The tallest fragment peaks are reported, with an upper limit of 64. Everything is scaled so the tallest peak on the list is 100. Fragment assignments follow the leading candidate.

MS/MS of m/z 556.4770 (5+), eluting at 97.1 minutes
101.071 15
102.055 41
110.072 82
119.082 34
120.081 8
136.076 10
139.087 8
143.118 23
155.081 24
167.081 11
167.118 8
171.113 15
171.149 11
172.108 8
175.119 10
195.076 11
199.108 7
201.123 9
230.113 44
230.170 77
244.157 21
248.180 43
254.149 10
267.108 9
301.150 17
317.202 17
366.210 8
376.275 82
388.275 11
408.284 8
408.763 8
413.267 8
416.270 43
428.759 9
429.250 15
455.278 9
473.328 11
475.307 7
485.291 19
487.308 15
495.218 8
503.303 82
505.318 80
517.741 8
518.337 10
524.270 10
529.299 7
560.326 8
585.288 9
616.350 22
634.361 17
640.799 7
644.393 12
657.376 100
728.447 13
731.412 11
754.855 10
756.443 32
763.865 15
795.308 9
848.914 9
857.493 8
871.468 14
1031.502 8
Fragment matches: {"376.275": "y1", "505.318": "y2", "634.361": "y3", "731.412": "y4", "366.210": "y4²⁺", "317.202": "b1", "416.270": "b2", "503.303": "b3", "657.376": "b5", "756.443": "b6", "857.493": "b7", "487.308": "y2-H2O", "244.157": "y2-H2O²⁺", "616.350": "y3-H2O", "871.468": "y6-H3PO4", "1031.502": "y7-H3PO4", "485.291": "b3-H2O", "388.275": "a2", "475.307": "a3", "728.447": "a6", "143.118": "internal AV-CO", "155.081": "internal PG", "171.113": "internal AV", "201.123": "internal VT", "230.113": "internal TQ", "254.149": "internal PGV", "267.108": "internal EH", "301.150": "internal TQA", "495.218": "internal VEEH", "101.071": "imm. Q", "102.055": "imm. E", "110.072": "imm. H", "230.170": "tag ion"}
Sequence: (+229.16)-SVSPGVTQAVVEEHC(+57.02)AS(+79.97)PEEK(+229.16) (near certain, 99%)
Formula: C109[13C]8H191N28[15N]2O43PS; Theoretical neutral mass: 2777.3349 Da; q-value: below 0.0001; Protein: Microtubule-associated protein 1B (Map1b, P14873); Location: 1291-1311; Taxon: Mus musculus; Neutral mass: 2777.349 Da

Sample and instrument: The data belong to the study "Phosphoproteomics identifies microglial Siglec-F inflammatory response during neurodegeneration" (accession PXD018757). The sample was taken from Mus musculus. Conditions of this sample: method: TMT labelled, phosphopeptide enrichment, LC-MS/MS. Digestion protease: trypsin. For these spectra the fragmentation method was HCD.